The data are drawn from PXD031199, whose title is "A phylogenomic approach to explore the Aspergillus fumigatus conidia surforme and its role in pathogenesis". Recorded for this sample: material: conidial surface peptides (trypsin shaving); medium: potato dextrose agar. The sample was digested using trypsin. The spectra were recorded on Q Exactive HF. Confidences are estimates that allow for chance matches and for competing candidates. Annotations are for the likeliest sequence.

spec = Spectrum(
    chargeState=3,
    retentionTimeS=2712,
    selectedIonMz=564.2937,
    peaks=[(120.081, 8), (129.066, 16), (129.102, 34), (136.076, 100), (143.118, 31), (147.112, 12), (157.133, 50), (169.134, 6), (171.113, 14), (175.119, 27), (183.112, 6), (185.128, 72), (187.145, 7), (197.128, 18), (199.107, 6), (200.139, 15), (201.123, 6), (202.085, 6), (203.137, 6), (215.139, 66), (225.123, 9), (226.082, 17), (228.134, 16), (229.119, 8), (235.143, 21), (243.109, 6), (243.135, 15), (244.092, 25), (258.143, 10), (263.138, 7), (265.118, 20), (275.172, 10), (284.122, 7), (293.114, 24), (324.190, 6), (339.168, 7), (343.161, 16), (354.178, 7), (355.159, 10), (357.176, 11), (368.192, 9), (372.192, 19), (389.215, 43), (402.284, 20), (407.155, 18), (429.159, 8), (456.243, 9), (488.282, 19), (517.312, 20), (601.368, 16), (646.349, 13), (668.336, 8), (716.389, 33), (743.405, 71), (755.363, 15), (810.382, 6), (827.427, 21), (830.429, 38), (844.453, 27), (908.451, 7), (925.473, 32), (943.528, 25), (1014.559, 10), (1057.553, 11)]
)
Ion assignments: 175.119 y1, 402.284 y3, 517.312 y4, 646.349 y5, 743.405 y6, 830.429 y7, 943.528 y8, 1057.553 y9, 243.135 b2, 225.123 b2-H2O, 324.190 b3-H2O, 215.139 a2, 339.168 internal-ENL-H2O, 357.176 internal-ENL, 407.155 internal-YEN, 429.159 internal-SPED, 136.076 immonium Y
Assignment: EIVYENLSPEDVKR
Certainty: very strong
Mods: none
Explained intensity: 37%
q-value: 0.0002
Residues the ladder does not order: E1-I2, V3-E5, V12-K13